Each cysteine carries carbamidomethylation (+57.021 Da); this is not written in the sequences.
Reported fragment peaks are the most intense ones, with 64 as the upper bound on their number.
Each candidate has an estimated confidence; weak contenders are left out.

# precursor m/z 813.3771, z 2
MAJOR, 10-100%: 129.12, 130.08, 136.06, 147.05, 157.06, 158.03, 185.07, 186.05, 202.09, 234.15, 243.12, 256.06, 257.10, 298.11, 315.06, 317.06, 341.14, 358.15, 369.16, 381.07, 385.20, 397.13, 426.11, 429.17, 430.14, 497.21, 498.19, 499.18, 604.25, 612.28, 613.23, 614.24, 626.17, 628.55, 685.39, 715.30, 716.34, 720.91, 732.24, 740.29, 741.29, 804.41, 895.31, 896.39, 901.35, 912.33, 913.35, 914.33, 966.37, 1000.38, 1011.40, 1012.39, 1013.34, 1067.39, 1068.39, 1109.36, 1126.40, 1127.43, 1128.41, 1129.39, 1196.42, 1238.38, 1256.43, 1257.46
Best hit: NSDLETAYQSANNAK (0.99)
Chemical formula: C66H104N20O28; Share of listed intensity explained: 26%; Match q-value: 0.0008; Species: Exaiptasia diaphana; Observed mass: 1624.740 Da; Residues the ladder does not order: N1-S2, A11-A14
Marked peaks: 147.05 (y1 +K) | 604.25 (y6) | 732.24 (y7 +Q) | 895.31 (y8 +Y) | 966.37 (y9 +A) | 1067.39 (y10 +T) | 1196.42 (y11 +E) | 202.09 (b2 +NS) | 317.06 (b3 +D) | 1109.36 (b10) | 129.12 (y1-H2O) | 315.06 (y3-NH3) | 429.17 (y4-NH3) | 185.07 (b2-NH3) | 804.41 (precursor-H2O++) | 136.06 (Y immonium) | 896.39 (y8 iso1) | 1068.39 (y10 iso1)

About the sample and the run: Taxon: Exaiptasia diaphana. Sample details: material: host tissue fraction (symbionts removed). The protease here was trypsin. Run on Orbitrap Fusion Lumos, fragmented with HCD. Fragment tolerance: 0.5 m/z.